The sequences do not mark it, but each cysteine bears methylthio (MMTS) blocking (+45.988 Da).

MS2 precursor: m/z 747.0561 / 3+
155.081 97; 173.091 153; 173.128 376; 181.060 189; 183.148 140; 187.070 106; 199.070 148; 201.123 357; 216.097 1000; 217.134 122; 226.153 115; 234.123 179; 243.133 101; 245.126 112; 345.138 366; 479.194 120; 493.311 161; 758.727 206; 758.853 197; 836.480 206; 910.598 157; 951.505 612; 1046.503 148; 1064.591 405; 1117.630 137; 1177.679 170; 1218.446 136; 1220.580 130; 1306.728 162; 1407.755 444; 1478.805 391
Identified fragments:
  493.311 y4
  836.480 y7
  951.505 y8
  1064.591 y9
  1177.679 y10
  1306.728 y11
  1407.755 y12
  1478.805 y13
  216.097 b2
  345.138 b3
  199.070 b2-NH3
  155.081 TA-H2O internal
  173.091 TA internal
  243.133 EL internal
Plausible peptides:
1. SQEMTALATELLDTIEAFKK: confident
Mods: none
Molecular formula: C98H163N23O34S
Precursor mass error: +0.5 ppm
Share of listed intensity explained: 60%
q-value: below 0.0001
Measured neutral mass: 2238.146 Da
Order taken from the database: S1-Q2, M4-L7, T14-E16, A17-K20

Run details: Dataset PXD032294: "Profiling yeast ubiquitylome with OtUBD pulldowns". The sample was obtained from Saccharomyces cerevisiae. Sample conditions: material: whole cell lysate, affinity pulldown eluate; medium: YPD; time: mid-exponential phase. Proteins were cut into peptides with trypsin. For these measurements the instrument was Q Exactive.